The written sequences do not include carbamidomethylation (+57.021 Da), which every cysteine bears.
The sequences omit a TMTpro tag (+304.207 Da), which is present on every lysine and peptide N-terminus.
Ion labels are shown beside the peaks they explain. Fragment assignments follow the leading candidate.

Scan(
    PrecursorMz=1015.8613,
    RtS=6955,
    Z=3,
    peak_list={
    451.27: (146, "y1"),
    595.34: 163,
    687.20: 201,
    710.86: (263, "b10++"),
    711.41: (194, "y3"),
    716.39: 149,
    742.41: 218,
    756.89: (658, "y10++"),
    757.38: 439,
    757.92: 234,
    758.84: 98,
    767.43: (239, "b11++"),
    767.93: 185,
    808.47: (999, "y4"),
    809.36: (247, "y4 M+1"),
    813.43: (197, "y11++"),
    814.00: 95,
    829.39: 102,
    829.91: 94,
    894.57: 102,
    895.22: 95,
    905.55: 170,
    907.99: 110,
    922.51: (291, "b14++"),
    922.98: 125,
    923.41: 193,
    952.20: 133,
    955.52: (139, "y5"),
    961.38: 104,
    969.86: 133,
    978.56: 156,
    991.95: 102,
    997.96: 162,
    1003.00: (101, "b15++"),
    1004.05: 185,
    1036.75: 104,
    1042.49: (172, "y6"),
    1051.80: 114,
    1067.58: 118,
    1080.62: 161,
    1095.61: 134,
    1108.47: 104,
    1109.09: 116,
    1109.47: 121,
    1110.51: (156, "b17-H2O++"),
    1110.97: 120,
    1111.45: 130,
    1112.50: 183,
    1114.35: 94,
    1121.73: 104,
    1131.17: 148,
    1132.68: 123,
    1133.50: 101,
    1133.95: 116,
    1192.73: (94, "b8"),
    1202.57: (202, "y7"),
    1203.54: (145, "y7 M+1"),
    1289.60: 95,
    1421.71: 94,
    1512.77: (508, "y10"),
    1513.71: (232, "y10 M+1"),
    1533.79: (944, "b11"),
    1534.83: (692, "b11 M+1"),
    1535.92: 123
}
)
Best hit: ELSQDTITDLLPNVCSFPMEK (prob. 99%)
Modifications: only the fixed ones; Theoretical neutral mass: 3044.5696 Da; Explained intensity: 52%; Bonds covered: 9 of 20; Source protein: Serine peptidase inhibitor, Kunitz type 3 (SPINT3, G7N4Q1); Protein positions: 22-42; Organism: Macaca mulatta; Precursor neutral mass: 3044.562 Da; Order not shown by the fragments: E1-T8, D9-L10, P12-V14, M19-E20

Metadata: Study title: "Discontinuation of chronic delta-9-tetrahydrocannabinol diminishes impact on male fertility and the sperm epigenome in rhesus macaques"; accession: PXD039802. Material from Macaca mulatta was analysed. Conditions of this sample: run type: fraction series; material: seminal fluid; mixed conditions: pre-THC, moderate THC, heavy THC and post-discontinuation samples plus pooled reference. The protease used was trypsin. For these measurements the instrument was Orbitrap Fusion. Fragment tolerance: 0.5 m/z.